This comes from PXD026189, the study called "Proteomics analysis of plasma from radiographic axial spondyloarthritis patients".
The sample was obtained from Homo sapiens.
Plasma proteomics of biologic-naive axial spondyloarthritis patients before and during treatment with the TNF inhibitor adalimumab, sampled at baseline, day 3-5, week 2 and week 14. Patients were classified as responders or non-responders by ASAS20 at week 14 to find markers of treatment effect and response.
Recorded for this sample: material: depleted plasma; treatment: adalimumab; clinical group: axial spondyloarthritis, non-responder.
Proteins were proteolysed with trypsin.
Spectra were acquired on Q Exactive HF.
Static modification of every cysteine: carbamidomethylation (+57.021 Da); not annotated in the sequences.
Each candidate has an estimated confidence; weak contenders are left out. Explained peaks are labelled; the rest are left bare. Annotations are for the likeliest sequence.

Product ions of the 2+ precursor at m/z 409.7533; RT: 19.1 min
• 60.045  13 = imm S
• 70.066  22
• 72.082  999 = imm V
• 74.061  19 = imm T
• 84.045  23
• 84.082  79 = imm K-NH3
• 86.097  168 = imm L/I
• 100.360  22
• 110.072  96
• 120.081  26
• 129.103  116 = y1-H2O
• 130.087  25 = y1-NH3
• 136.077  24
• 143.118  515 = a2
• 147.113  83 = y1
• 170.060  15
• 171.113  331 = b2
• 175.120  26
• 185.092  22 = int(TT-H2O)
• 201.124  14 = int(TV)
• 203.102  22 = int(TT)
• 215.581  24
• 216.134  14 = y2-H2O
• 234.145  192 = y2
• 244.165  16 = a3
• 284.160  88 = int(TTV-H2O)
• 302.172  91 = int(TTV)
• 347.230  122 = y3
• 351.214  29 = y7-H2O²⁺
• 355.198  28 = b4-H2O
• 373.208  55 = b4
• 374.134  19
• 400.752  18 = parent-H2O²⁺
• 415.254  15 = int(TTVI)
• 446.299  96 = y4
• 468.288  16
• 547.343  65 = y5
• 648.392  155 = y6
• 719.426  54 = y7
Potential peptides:
1. VATTVISK (0.99)
Formula: C36H67N9O12
Precursor mass error: +1.4 ppm
Intensity explained: 92%
From protein: Plasma protease C1 inhibitor (SERPING1, P05155)
Location: 45-52
Residues the ladder does not order: none